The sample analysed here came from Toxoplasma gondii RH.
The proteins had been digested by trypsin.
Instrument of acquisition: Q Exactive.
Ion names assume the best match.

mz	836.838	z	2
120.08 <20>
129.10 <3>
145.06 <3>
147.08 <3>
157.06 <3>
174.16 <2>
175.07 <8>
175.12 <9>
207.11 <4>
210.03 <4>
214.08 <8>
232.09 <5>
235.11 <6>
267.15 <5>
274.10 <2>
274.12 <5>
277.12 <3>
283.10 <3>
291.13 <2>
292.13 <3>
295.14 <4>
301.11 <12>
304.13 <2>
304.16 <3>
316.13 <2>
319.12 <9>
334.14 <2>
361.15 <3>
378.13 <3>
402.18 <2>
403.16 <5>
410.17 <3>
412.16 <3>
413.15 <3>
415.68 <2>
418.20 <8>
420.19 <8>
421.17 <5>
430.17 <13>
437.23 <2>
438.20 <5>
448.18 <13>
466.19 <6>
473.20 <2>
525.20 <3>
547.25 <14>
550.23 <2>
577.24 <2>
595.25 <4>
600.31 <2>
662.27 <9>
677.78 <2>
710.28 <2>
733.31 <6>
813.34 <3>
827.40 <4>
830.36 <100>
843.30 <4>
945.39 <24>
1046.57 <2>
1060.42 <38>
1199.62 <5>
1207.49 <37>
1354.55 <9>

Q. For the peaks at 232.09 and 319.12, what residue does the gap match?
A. The spacing of 87.03 matches serine (S), whose residue mass is 87.03.

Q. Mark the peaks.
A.
175.12 y1
304.16 y2
418.20 y3
547.25 y4
662.27 y5
733.31 y6
830.36 y7
415.68 y7++
945.39 y8
473.20 y8++
1060.42 y9
1207.49 y10
1354.55 y11
677.78 y11++
175.07 b2
232.09 b3
319.12 b4
466.19 b5
843.30 b8
813.34 y7-NH3
157.06 b2-H2O
214.08 b3-H2O
301.11 b4-H2O
448.18 b5-H2O
595.25 b6-H2O
710.28 b7-H2O
147.08 a2
291.13 a4
438.20 a5
145.06 internal SG
207.11 internal SF-CO
235.11 internal SF
267.15 internal FF-CO
292.13 internal GSF
295.14 internal FF
378.13 internal FDD
410.17 internal FFD
525.20 internal FFDD
120.08 Imm-F

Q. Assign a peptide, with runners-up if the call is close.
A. SSGSFFDDPADENER (99%)